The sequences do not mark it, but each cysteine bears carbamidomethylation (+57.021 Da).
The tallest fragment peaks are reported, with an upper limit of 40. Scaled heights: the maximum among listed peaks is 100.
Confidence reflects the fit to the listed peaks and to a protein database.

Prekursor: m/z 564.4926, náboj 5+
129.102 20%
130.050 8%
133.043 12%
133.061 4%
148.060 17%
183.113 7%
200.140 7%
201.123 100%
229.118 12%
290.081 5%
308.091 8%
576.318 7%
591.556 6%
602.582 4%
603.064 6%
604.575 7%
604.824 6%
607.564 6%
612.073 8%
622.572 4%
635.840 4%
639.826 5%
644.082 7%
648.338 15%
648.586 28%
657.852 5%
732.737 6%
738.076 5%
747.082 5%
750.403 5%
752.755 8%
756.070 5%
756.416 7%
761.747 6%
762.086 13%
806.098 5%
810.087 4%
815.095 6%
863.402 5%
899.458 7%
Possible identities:
  DLNLSRAEVEKQKANMKLRSQACE [strong, 90%]
Modifications: only the fixed ones
Calculated monoisotopic mass: 2817.4225 Da
Error: +1.4 ppm
Backbone bonds with an ion: 6 of 23
Source protein: Formin-binding protein 1-like isoform X1 (LOC113492563, A0A7E5VC50)
Species: Trichoplusia ni
Neutral mass: 2817.427 Da
Order not shown by the fragments: D1-L2, N3-E8, V9-K13, A14-K17, L18-A22
Identified fragments:
129.102 20% "?"
130.050 8% "y1-H2O"
133.043 12% "immonium C(cam)"
133.061 4% "?"
148.060 17% "y1"
183.113 7% "?"
200.140 7% "int KA"
201.123 100% "a2"
229.118 12% "b2"
290.081 5% "y2-H2O"
308.091 8% "y2"
576.318 7% "?"
591.556 6% "?"
602.582 4% "?"
603.064 6% "?"
604.575 7% "?"
604.824 6% "?"
607.564 6% "?"
612.073 8% "?"
622.572 4% "?"
635.840 4% "?"
639.826 5% "?"
644.082 7% "?"
648.338 15% "?"
648.586 28% "?"
657.852 5% "?"
732.737 6% "?"
738.076 5% "?"
747.082 5% "?"
750.403 5% "?"
752.755 8% "?"
756.070 5% "?"
756.416 7% "b13++"
761.747 6% "?"
762.086 13% "?"
806.098 5% "?"
810.087 4% "?"
815.095 6% "?"
863.402 5% "y7"
899.458 7% "b8"

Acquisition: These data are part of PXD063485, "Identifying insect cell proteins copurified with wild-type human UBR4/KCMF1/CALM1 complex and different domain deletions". Organism(s): Trichoplusia ni. Conditions of this sample: strain: High Five cells; material: purified recombinant human UBR4/KCMF1/CALM1 complex with copurified insect proteins; extract: HisTrap affinity and size-exclusion purification. The proteins had been digested by Asp-N. Instrument: Orbitrap Exploris 480; fragmentation: HCD.